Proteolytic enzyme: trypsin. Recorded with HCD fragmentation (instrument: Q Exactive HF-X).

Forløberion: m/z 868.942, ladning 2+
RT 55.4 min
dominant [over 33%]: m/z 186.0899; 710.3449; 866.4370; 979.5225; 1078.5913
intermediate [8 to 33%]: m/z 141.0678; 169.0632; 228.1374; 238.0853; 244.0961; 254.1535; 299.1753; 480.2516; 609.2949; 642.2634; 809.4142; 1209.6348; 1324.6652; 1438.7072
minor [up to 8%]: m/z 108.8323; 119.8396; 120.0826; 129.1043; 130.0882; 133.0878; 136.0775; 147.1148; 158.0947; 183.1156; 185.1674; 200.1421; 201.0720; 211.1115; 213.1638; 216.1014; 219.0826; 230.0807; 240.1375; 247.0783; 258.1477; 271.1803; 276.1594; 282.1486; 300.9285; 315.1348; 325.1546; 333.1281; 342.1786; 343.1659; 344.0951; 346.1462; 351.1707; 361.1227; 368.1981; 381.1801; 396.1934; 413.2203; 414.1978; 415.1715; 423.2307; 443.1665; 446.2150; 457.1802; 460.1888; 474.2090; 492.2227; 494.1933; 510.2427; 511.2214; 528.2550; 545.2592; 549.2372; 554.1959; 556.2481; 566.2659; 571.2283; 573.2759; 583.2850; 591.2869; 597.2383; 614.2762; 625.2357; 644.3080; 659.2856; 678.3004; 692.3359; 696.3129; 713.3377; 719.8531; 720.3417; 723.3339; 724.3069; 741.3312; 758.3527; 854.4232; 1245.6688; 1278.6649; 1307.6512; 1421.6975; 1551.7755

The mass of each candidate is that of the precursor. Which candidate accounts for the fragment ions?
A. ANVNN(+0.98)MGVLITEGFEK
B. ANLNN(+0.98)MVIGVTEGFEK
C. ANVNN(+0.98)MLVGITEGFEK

The answer is B.

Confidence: firm
Identified fragments:
* 120.0826 = imm. F
* 129.1043 = y1-H2O
* 130.0882 = y1-NH3
* 147.1148 = y1
* 158.0947 = a2
* 169.0632 = b2-NH3
* 185.1674 = internal VI-CO
* 186.0899 = b2
* 200.1421 = internal NL-CO
* 213.1638 = internal VI
* 219.0826 = internal N(+0.98)M-CO
* 228.1374 = internal NL
* 230.0807 = internal NN(+0.98)
* 247.0783 = internal N(+0.98)M
* 258.1477 = y2-H2O
* 271.1803 = a3
* 276.1594 = y2
* 282.1486 = b3-NH3
* 299.1753 = b3
* 343.1659 = internal LNN(+0.98)
* 346.1462 = internal N(+0.98)MV
* 361.1227 = internal NN(+0.98)M
* 396.1934 = b4-NH3
* 413.2203 = b4
* 423.2307 = y3
* 460.1888 = internal NN(+0.98)MV
* 474.2090 = internal LNN(+0.98)M
* 480.2516 = y4
* 510.2427 = b5-H2O
* 511.2214 = b5-NH3
* 591.2869 = y5-H2O
* 609.2949 = y5
* 642.2634 = b6-NH3
* 659.2856 = b6
* 692.3359 = y6-H2O
* 710.3449 = y6
* 719.8531 = y13^2
* 741.3312 = b7-NH3
* 758.3527 = b7
* 809.4142 = y7
* 854.4232 = b8-NH3
* 866.4370 = y8
* 979.5225 = y9
* 1078.5913 = y10
* 1209.6348 = y11
* 1324.6652 = y12
* 1438.7072 = y13